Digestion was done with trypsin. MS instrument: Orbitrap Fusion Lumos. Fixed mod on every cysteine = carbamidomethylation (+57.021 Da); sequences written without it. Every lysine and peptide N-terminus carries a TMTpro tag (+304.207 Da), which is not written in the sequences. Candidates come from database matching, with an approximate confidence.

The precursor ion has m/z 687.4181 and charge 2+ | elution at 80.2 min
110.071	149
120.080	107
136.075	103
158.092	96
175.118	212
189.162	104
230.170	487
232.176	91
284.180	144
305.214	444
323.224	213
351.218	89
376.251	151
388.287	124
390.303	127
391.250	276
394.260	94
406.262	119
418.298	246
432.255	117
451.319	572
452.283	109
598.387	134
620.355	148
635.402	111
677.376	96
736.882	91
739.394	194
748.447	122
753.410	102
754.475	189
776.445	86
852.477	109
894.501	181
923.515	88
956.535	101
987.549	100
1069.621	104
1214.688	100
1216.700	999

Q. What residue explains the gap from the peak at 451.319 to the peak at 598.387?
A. Peak-to-peak difference 147.068; matches phenylalanine (F), residue mass 147.068.

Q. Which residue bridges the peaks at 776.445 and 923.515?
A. The peaks are 147.070 apart, matching phenylalanine (F) with residue mass 147.068.

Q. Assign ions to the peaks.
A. y1 +K 451.319; y2 +F 598.387; y4 +GV 754.475; y6 +SD 956.535; b1 +L 418.298; b3 +SD 620.355; b4 +G 677.376; b5 +V 776.445; b6 +F 923.515; y5-NH3 852.477; a1 390.303; a5 748.447; F immonium 120.080; tag ion 305.214

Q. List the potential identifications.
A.
#1 LSDGVFK (98%)

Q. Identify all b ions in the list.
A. b1, b3, b4, b5 and b6.